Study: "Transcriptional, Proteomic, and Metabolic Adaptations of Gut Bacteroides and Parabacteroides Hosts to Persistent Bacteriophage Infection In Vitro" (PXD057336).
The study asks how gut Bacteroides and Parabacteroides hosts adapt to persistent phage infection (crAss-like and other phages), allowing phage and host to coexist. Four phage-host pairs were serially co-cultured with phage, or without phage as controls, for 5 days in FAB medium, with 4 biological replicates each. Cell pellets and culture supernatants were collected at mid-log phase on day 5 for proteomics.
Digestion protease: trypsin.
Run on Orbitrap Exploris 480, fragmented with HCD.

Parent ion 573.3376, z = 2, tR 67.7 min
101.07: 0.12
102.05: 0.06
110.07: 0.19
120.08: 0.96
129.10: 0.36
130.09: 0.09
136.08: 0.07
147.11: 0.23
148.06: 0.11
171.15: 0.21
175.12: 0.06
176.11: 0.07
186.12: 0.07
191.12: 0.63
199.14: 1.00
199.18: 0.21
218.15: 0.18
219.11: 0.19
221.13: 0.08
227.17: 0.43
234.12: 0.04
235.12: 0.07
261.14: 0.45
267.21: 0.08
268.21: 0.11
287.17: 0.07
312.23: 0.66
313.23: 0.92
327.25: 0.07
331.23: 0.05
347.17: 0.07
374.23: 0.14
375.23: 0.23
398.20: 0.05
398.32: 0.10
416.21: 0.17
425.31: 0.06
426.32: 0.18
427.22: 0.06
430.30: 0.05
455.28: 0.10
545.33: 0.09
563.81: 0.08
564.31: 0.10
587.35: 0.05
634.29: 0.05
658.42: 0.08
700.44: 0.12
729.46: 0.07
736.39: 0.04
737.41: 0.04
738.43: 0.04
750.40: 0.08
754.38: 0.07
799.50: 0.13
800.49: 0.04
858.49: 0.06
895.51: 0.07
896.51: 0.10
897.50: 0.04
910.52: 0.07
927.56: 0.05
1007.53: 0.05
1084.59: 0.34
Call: FAQVINNLVK
Assignment confidence: almost certain, 99%
Backbone bonds with an ion: 5 of 9; Measured neutral mass: 1144.661 Da; Order not fixed by the main ion series: F1-A2, N6-V9
Marked peaks: imm. Q at 101.07, imm. F at 120.08, y(1)-H2O at 129.10, y(1)-NH3 at 130.09, y(1) at 147.11, a(2) at 191.12, b(2) at 219.11, b(3) at 347.17, y(5) at 587.35, y(6) at 700.44, y(7) at 799.50, y(8) at 927.56
Likely also present: AFTGKEPEEALDVIAK/3 at m/z 573.31, with y(2) at 218.15, y(4) at 430.30, y(5) at 545.33, y(6) at 658.42, y(7) at 729.46, y(8) at 858.49, y(10) at 1084.59